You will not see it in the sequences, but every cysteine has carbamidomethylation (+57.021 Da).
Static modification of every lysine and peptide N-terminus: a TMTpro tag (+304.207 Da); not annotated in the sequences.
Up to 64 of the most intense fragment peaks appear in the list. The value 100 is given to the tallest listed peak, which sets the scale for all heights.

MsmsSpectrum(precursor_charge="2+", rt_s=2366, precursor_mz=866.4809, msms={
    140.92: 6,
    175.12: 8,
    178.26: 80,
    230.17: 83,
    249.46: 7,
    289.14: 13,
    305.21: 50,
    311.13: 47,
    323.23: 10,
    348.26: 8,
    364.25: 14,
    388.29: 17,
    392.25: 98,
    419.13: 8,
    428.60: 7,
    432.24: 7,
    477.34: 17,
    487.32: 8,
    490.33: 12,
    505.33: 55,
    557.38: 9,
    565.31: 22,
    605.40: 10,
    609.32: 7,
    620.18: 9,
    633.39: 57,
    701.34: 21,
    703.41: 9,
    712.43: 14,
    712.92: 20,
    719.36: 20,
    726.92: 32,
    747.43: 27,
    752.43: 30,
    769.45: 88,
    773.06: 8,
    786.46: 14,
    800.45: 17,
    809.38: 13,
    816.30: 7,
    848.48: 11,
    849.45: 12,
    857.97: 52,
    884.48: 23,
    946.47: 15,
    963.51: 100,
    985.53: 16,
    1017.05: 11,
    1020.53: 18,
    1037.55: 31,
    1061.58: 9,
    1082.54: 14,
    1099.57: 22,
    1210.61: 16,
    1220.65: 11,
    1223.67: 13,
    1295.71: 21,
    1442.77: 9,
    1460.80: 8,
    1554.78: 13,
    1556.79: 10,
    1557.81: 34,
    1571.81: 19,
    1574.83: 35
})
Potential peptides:
  SLQNTDGKFN (very strong, 99%)
Formula: C63[13C]14H124N16[15N]4O24
Mass error: +1.4 ppm
Cleavages seen: 9 of 9
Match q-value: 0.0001
From protein: BAG family molecular chaperone regulator 2 (Bag2, Q91YN9)
Organism: Mus musculus
Order taken from the database: none
Identified fragments:
* 305.21 = cleaved tag
* 364.25 = a1
* 392.25 = b1
* 477.34 = a2
* 487.32 = b2-H2O
* 490.33 = int(GK)
* 505.33 = b2
* 605.40 = a3
* 633.39 = b3
* 712.43 = y3
* 726.92 = b8++
* 747.43 = b4
* 752.43 = y4-NH3
* 769.45 = y4
* 800.45 = b9++
* 848.48 = b5
* 857.97 = p-NH3++
* 884.48 = y5
* 946.47 = b6-NH3
* 963.51 = b6
* 985.53 = y6
* 1020.53 = b7
* 1082.54 = y7-NH3
* 1099.57 = y7
* 1210.61 = y8-NH3

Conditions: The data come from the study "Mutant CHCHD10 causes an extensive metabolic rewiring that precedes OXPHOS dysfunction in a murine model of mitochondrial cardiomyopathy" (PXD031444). The sample was sourced from Mus musculus. Sample conditions: material: heart. enzyme=trypsin. Acquired on Orbitrap Fusion Lumos with HCD.